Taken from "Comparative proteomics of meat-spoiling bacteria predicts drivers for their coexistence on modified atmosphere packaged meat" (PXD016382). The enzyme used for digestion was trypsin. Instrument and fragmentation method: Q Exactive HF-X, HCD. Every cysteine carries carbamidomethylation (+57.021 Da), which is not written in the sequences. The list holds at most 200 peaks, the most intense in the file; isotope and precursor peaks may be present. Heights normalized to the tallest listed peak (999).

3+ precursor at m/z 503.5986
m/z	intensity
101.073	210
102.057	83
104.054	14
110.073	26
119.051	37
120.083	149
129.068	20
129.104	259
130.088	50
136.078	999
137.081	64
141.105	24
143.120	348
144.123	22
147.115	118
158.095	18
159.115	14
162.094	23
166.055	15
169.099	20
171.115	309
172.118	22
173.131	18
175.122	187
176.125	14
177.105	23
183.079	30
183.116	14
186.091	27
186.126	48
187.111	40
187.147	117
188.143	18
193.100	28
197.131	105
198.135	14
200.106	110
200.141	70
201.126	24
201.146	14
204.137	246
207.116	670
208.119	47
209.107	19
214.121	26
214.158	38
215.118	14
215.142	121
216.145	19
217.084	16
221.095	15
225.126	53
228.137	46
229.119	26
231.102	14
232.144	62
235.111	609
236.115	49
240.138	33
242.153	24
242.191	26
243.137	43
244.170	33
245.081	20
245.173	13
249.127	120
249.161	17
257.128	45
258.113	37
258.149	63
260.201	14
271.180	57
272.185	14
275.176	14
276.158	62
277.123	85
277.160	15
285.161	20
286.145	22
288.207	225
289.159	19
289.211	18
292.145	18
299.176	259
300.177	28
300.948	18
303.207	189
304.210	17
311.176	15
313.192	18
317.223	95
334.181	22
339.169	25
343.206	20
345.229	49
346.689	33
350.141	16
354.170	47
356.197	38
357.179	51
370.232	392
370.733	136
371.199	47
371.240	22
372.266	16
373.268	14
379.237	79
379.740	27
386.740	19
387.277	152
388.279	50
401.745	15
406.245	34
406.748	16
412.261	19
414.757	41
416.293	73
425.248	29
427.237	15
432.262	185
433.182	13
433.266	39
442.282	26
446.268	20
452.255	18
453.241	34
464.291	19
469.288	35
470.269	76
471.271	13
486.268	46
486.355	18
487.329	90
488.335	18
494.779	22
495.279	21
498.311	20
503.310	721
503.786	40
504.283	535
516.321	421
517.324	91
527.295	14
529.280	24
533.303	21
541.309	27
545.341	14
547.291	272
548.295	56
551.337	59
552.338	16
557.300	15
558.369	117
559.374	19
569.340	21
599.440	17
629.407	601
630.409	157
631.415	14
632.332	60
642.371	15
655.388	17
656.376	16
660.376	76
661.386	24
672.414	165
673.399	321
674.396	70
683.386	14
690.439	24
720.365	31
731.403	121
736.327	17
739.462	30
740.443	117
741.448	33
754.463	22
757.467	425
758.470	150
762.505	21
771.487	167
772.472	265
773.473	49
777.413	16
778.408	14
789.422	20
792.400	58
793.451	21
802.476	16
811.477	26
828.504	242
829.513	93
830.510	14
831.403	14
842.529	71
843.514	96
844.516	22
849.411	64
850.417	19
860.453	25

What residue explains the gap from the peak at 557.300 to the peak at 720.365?
A residue mass of 163.063, that of tyrosine (Y), matches the observed gap of 163.065.

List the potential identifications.
LKEEGYEIDSIGR (firm, 99%)

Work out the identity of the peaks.
102.057 [immonium E] | 136.078 [immonium Y] | 137.081 [immonium Y iso1] | 158.095 [y1-17] | 175.122 [y1] | 176.125 [y1 iso1] | 215.118 [y2-17] | 232.144 [y2] | 242.191 [b2] | 345.229 [y3] | 432.262 [y4] | 433.266 [y4 iso1] | 529.280 [y5-18] | 547.291 [y5] | 548.295 [y5 iso1] | 557.300 [b5] | 642.371 [y6-18] | 660.376 [y6] | 720.365 [b6] | 789.422 [y7] | 831.403 [b7-18] | 849.411 [b7] | 850.417 [b7 iso1]
Further peaks fit a co-eluting peptide: YAVNAAIVGK (2+), giving 147.115 [y1] | 204.137 [y2] | 235.111 [b2] | 303.207 [y3] | 334.181 [b3] | 416.293 [y4] | 487.329 [y5] | 558.369 [y6] | 672.414 [y7] | 771.487 [y8]